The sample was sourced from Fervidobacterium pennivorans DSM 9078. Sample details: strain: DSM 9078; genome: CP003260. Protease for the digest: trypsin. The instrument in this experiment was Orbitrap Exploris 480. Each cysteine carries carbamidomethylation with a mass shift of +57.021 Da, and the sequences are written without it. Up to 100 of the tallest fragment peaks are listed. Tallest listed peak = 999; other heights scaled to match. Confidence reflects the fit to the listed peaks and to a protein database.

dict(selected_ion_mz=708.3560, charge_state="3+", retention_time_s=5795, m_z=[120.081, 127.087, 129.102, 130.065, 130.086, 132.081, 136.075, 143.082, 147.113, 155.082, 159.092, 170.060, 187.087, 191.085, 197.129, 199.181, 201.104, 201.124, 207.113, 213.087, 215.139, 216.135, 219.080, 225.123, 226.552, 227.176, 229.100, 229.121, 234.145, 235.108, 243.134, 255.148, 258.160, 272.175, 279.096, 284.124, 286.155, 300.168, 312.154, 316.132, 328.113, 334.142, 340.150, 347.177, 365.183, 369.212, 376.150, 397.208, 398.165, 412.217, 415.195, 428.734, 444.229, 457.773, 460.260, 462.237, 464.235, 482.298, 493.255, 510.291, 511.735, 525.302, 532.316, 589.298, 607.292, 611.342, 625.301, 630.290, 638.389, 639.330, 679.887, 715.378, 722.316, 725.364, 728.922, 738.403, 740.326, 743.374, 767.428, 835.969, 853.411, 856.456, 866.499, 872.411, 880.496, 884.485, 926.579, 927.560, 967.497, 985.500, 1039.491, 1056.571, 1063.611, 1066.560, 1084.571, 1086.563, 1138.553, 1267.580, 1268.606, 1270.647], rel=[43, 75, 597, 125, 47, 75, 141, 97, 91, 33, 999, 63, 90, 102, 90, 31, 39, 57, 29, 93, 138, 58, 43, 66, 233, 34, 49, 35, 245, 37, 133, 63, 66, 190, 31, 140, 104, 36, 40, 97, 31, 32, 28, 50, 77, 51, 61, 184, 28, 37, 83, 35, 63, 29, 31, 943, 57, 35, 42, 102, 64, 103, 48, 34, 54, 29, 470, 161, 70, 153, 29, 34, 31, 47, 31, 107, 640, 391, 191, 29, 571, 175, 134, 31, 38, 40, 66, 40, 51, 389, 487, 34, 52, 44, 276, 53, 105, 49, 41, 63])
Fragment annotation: internal-PG-CO = 127.087, y1-H2O = 129.102, y1-NH3 = 130.086, imm Y = 136.075, y1 = 147.113, internal-PG = 155.082, imm W = 159.092, a2 = 191.085, internal-IL-CO = 199.181, internal-PM-CO = 201.104, internal-EI-CO = 215.139, y2-H2O = 216.135, b2 = 219.080, internal-EI-H2O = 225.123, internal-IL = 227.176, internal-PM = 229.100, y2 = 234.145, internal-EI = 243.134, internal-VW-CO = 258.160, internal-WI-CO = 272.175, internal-DY = 279.096, internal-PGE = 284.124, internal-VW = 286.155, internal-WI = 300.168, internal-PMS = 316.132, b3 = 347.177, y3 = 365.183, internal-DYP = 376.150, internal-PGEI = 397.208, internal-KPGE = 412.217, internal-EVW = 415.195, b8^2 = 428.734, b4 = 444.229, y4 = 462.237, b9^2 = 493.255, internal-PGEIL = 510.291, y8-NH3^2 = 511.735, y5-H2O = 607.292, y5 = 625.301, b6 = 630.290, internal-PGEILE = 639.330, a7 = 715.378, y6-H2O = 722.316, b7-H2O = 725.364, y6 = 740.326, b7 = 743.374, y7 = 853.411, b8 = 856.456, b9-H2O = 967.497, b9 = 985.500, y8 = 1039.491, a10 = 1056.571, b10-H2O = 1066.560, b10 = 1084.571, y9 = 1138.553, b11 = 1270.647
Candidate: SMKPGEILEVWIDYPMSK (high, 99%)
PTMs: none
Molecular formula: C97H151N21O28S2
Mass error: -0.8 ppm
Cleavages seen: 15 of 17
Protein match: Redox protein, regulator of disulfide bond formation (Ferpe_0831, H9UBQ4)
Position in protein: 30-47
Organism: Fervidobacterium pennivorans
Measured neutral mass: 2122.046 Da